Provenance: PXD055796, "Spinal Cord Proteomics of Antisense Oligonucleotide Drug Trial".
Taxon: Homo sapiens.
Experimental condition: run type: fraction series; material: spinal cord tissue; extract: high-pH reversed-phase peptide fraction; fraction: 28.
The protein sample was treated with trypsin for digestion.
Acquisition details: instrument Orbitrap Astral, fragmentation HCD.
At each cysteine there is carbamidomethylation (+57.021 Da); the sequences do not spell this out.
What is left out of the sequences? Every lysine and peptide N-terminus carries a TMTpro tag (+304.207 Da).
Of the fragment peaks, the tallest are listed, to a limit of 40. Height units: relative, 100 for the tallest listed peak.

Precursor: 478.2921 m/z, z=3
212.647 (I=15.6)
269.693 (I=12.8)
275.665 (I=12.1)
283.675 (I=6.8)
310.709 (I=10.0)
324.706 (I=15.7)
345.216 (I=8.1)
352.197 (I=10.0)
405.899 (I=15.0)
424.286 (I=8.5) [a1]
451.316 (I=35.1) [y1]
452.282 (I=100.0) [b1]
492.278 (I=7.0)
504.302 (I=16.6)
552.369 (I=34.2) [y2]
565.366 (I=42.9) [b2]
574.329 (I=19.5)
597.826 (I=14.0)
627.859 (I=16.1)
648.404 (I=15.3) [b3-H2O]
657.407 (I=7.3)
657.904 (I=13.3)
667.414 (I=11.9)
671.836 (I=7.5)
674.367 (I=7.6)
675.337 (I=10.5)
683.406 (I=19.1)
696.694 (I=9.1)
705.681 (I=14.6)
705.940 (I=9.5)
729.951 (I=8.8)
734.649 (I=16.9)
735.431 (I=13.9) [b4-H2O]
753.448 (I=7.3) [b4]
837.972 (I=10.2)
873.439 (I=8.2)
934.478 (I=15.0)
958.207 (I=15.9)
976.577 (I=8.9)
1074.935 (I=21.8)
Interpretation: FLTSQTK - 98%
Modifications: only the fixed ones
Precursor mass error: -2.6 ppm
Intensity explained: 39%
Bonds covered: 5 of 6
Observed mass: 1431.854 Da